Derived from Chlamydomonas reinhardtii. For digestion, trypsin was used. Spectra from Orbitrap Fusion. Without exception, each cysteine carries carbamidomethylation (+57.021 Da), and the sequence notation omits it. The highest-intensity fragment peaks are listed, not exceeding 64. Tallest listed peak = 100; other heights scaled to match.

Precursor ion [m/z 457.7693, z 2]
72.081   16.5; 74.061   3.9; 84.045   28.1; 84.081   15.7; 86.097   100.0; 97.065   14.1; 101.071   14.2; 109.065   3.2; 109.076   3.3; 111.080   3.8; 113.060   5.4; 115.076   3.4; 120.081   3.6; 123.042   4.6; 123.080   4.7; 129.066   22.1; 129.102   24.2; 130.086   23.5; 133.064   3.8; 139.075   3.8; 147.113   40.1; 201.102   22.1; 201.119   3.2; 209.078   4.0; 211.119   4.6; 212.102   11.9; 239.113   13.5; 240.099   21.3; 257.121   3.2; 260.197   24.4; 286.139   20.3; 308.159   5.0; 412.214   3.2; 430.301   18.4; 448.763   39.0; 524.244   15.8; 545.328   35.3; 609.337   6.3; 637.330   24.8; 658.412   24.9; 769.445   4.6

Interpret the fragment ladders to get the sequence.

The precursor m/z of 457.7693 at charge 2+ translates to a neutral mass of 913.524 Da.

The y ions, taken from the C-terminus, build up from water plus a proton (19.018):
y1 147.113: +128.095 = K
y2 260.197: +113.084 = L/I
y4 430.301: +170.104 = a gap consistent with A + V, or G + L/I
y5 545.328: +115.027 = D
y6 658.412: +113.084 = L/I
Taking the last y ion from MH+ leaves 256.12 = tentatively Q + Q

Partial sequence: [gap 256.12]LD[gap 170.104]LK. I and L are not distinguished.

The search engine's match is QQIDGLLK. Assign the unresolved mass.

Gap 256.12 -> QQ (256.117)
Gap 170.104 -> GL (170.106)
Its calculated mass is 913.523 Da, and the precursor gives 913.524.

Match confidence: 99%
Peak annotations:
imm Q-NH3: 84.045
imm K-NH3: 84.081
imm L/I: 86.097
a1: 101.071
y1-H2O: 129.102
y1-NH3: 130.086
y1: 147.113
b2-H2O: 239.113
b2-NH3: 240.099
b2: 257.121
y2: 260.197
internal IDG: 286.139
y4: 430.301
precursor-H2O(2+): 448.763
b5-H2O: 524.244
y5: 545.328
b6-H2O: 637.330
y6: 658.412
y7-NH3: 769.445